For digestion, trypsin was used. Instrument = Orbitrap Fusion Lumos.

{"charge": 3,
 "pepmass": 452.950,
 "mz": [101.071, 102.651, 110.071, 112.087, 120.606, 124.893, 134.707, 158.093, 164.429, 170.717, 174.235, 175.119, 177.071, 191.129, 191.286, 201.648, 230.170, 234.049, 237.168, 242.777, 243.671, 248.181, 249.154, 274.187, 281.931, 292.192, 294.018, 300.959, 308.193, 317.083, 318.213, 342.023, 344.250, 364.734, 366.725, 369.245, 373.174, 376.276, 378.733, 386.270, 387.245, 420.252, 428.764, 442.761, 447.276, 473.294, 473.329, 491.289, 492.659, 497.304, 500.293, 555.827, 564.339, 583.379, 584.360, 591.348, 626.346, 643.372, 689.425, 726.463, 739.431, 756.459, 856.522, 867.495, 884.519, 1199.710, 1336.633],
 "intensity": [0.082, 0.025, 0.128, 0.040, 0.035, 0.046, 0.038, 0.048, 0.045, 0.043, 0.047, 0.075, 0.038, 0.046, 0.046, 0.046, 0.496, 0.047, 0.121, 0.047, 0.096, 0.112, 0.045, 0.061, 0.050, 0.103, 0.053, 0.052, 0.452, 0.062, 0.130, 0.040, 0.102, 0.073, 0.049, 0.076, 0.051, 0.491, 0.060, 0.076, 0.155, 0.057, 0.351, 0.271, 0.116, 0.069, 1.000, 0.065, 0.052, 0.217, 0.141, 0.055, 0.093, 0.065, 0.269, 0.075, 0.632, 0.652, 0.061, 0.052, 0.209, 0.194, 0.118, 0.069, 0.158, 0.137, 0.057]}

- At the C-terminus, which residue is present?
  Lysine, K.

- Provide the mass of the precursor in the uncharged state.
  Neutral mass = 3 × (m/z − 1.00728) = 1355.828 Da.

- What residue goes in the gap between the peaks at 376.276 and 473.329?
  Here the gap is 97.053, a match for proline (P) with its residue mass of 97.053.

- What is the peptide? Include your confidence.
  (+229.16)-RQELQPK(+229.16)
ID confidence: 0.95

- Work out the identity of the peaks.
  {"101.071": "Imm-Q", "112.087": "Imm-R-NH3", "230.170": "cleaved tag", "237.168": "y2 2+", "249.154": "b2-NH3 2+", "376.276": "y1", "378.733": "b4 2+", "386.270": "b1", "442.761": "b5 2+", "447.276": "precursor-NH3 3+", "473.329": "y2", "491.289": "b6 2+", "497.304": "b2-NH3", "583.379": "y3-H2O", "584.360": "y3-NH3", "626.346": "b3-NH3", "643.372": "b3", "739.431": "b4-NH3", "756.459": "b4", "856.522": "a5", "867.495": "b5-NH3", "884.519": "b5"}

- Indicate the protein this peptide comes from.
  Tubulin-specific chaperone C (A0A8C0Q930), residues 170 to 176; the same sequence is also encoded elsewhere (other genes: 1).

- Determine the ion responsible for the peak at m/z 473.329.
  Ion: y2. m/z: 473.329. Corresponds to the last 2 residues (PK), charge 1+.